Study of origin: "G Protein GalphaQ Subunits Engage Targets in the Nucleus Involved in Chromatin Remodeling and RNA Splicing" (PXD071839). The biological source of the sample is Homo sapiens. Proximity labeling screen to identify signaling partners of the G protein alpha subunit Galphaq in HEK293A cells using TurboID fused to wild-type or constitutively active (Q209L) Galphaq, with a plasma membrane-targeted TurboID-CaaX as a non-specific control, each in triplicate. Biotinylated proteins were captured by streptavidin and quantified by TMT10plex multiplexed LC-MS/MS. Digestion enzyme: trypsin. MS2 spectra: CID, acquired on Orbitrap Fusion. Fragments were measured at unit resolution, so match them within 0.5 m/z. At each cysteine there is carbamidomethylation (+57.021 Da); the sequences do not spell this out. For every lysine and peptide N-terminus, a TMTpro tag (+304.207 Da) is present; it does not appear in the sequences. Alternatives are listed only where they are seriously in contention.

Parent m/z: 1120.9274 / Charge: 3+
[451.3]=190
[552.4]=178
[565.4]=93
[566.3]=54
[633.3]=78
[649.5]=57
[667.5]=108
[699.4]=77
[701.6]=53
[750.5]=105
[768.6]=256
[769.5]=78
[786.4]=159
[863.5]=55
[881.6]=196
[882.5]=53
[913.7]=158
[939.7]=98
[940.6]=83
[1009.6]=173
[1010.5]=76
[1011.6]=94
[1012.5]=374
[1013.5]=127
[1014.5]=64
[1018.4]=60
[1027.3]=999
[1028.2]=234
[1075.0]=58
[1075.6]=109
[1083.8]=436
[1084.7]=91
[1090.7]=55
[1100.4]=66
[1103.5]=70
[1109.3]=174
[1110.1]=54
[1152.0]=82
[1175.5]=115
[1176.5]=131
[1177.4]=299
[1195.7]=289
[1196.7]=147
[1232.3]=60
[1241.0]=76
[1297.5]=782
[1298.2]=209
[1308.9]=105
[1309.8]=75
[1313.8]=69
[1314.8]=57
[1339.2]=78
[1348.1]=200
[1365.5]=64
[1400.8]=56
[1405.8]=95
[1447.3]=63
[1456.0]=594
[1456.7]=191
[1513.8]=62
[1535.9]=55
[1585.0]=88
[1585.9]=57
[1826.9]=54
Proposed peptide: CSFSPEPGFSLAQLNLIWQLTDTK (99%)
Modifications: only the fixed ones
Intensity explained: 69%
Cleavages seen: 16 of 23
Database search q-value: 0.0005
From protein: CD276 antigen (CD276, Q5ZPR3)
Protein's organism: Homo sapiens
Identified fragments: 451.3 -> y1; 552.4 -> y2; 649.5 -> y3-H2O; 667.5 -> y3; 699.4 -> b3; 750.5 -> y4-H2O; 768.6 -> y4 or y10++; 786.4 -> b4; 863.5 -> y5-H2O; 881.6 -> y5; 882.5 -> y5 iso1; 913.7 -> b14++; 1009.6 -> y6; 1010.5 -> y6 iso1; 1012.5 -> b6; 1013.5 -> b6 iso1; 1027.3 -> b16++; 1083.8 -> b17++; 1175.5 -> y18++; 1176.5 -> b18++; 1195.7 -> y7; 1196.7 -> y7 iso1; 1297.5 -> b20++; 1308.9 -> y8; 1309.8 -> y8 iso1; 1313.8 -> b9; 1314.8 -> b9 iso1; 1348.1 -> b21++; 1400.8 -> b10; 1456.0 -> b23++; 1513.8 -> b11; 1535.9 -> y10; 1585.0 -> b12; 1585.9 -> b12 iso1